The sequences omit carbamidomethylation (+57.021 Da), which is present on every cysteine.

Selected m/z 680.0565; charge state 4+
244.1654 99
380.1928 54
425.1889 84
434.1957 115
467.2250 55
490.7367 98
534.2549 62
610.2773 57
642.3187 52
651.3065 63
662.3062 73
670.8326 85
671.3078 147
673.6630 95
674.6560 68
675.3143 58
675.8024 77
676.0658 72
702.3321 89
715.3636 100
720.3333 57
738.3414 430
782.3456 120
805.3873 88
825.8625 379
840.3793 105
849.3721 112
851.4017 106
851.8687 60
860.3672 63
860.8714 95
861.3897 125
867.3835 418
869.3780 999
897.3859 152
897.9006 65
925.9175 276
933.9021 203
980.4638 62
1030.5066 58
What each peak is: 610.28 [y5+] | 702.33 [y13++] | 782.35 [y14++ +C] | 825.86 [y15++ +S] | 869.38 [y16++ +S] | 925.92 [y17++ +L] | 380.19 [b3+ +ELH] | 467.23 [b4+ +S] | 651.31 [b6+ +PS] | 738.34 [b7+ +S] | 867.38 [b8+ +E] | 434.20 [b8++] | 980.46 [b9+ +L] | 490.74 [b9++] | 534.25 [b10++ +S] | 933.90 [b17++] | 860.37 [y16-H2O++] | 860.87 [y16-NH3++] | 720.33 [b7-H2O+] | 849.37 [b8-H2O+] | 425.19 [b8-H2O++] | 675.80 [parent-NH3++++]
Peptide matches:
* ELHSPSSELSSCSHEQALGANYGEK (confidence 90%)
Modified residues: only the fixed ones
Elemental formula: C112H173N33O44S
Precursor mass error: -2.4 ppm
Backbone bonds with an ion: 11 of 24
Observed mass: 2716.197 Da

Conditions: Sample conditions: run type: standard. Ions fragmented via HCD. Source: synthetic peptides.